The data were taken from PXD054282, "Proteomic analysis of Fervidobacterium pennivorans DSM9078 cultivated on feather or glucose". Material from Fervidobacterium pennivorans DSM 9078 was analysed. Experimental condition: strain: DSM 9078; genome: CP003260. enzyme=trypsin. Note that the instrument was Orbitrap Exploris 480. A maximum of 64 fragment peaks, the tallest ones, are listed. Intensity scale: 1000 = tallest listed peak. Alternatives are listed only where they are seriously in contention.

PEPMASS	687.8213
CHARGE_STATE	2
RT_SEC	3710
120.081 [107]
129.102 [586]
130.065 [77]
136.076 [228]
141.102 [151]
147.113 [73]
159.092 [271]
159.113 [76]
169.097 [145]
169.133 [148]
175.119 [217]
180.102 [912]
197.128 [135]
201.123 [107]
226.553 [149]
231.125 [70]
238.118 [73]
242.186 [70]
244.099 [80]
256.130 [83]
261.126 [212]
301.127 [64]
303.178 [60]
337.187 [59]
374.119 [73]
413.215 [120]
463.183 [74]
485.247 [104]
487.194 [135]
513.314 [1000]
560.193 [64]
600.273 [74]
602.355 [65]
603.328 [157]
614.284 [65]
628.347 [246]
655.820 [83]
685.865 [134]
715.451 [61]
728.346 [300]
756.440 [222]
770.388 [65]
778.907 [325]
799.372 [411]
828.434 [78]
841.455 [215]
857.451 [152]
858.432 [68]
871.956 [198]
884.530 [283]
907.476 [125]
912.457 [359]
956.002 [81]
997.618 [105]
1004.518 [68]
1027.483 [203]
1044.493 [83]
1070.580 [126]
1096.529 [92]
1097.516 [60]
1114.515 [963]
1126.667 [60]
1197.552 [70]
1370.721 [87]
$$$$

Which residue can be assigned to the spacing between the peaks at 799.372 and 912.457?
Measured gap 113.085 versus residue mass 113.084: a match to leucine or isoleucine (L/I).

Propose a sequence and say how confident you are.
- LM(ox)SDLANEFYR	almost certain

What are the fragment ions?
imm F 120.081 | imm Y 136.076 | y_1 175.119 | b_2-CH4SO 197.128 | b_2 261.126 | b_4 463.183 | y_3 485.247 | precursor-CH4SO++ 655.820 | y_6 799.372 | y_7 912.457 | y_8 1027.483 | y_9 1114.515 | y_10-CH4SO 1197.552